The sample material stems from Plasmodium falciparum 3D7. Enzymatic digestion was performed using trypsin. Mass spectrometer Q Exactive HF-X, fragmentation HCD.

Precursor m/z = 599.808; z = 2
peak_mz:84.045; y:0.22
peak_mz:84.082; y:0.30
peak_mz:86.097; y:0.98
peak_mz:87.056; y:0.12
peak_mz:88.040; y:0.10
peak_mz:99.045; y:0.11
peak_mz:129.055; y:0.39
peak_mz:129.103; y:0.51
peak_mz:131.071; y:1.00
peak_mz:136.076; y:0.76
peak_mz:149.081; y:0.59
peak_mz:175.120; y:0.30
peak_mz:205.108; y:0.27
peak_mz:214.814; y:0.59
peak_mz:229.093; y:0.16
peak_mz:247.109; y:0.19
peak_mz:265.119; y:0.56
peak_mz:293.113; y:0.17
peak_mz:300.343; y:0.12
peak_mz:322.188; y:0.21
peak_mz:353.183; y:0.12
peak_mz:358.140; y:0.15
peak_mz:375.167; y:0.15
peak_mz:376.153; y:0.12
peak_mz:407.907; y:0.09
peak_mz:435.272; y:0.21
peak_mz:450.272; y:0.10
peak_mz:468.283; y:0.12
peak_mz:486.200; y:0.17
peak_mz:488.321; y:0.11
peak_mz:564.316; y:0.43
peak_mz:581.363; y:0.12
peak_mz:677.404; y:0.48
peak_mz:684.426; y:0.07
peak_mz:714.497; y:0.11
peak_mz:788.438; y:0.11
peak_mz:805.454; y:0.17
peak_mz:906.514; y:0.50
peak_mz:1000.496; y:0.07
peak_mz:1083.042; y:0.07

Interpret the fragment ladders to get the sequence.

The neutral mass is 1197.601 Da for the 2+ precursor at m/z 599.808.

Take water plus a proton (19.018) as the start and read the y series from the C-terminus:
y1 175.120: +156.102 = R
y2 322.188: +147.068 = F
y3 435.272: +113.084 = L/I
y4 564.316: +129.044 = E
y5 677.404: +113.088 = L/I
y6 805.454: +128.050 = Q
y7 906.514: +101.060 = T
What remains between the final y ion and the whole peptide (MH+)? 292.09 = a gap that fits E + Y (order open)

That gives [292.09]TQLELFR; these steps do not settle the rest. Any L could be I.

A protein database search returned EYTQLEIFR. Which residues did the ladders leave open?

EY accounts for the 292.09 gap (calc. 292.106).
Peptide mass: 1197.603 Da (calculated).

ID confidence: 99%
What each peak is: y1 (175.120), y2 (322.188), y3 (435.272), y4 (564.316), y5 (677.404), y6 (805.454), y7 (906.514), b2 (293.113), y6-NH3 (788.438), b3-H2O (376.153), a2 (265.119), immonium E-H2O (84.045), immonium L/I (86.097), immonium Y (136.076)